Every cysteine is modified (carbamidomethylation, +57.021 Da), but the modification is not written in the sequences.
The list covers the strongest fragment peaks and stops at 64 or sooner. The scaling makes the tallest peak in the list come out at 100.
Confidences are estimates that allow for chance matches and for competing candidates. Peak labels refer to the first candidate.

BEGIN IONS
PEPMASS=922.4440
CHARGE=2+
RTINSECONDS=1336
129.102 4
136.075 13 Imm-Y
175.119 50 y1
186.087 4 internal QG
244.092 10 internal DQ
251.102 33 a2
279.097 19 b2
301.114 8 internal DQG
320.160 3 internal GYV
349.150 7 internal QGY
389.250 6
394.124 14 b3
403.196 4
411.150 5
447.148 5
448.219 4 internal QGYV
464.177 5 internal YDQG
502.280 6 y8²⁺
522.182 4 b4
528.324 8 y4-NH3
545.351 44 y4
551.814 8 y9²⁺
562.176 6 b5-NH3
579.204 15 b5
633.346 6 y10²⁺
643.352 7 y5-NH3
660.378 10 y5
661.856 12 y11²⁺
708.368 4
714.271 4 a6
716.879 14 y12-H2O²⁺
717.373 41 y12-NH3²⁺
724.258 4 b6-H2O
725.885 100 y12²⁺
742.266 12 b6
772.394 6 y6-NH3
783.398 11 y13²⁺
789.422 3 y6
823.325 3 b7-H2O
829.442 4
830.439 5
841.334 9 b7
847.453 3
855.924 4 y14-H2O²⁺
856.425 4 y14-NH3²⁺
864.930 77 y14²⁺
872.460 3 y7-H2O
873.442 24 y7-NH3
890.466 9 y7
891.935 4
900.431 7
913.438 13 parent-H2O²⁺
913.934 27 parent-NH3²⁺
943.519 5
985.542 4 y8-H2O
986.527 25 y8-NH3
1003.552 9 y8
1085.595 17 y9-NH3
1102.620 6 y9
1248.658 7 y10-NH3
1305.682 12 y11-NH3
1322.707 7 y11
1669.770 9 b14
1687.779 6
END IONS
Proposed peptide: DYDQGYVITEDTIRR (99%)
Explained intensity: 92%
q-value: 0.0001
Protein: N(4)-bis(aminopropyl)spermidine synthase (bpsA, B5Y8E1)
Measured neutral mass: 1842.873 Da
Order not shown by the fragments: T12-R14

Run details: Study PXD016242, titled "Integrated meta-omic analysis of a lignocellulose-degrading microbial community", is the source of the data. Conditions of this sample: organism: SEM1b microbial consortium (Ruminiclostridium thermocellum, Coprothermobacter proteolyticus, Methanothermobacter thermautotrophicus and others); material: cells from culture; medium: spruce cellulose medium; time: 13 h. Digestion of the proteins employed trypsin. Precursors were fragmented using HCD; instrument: Q Exactive.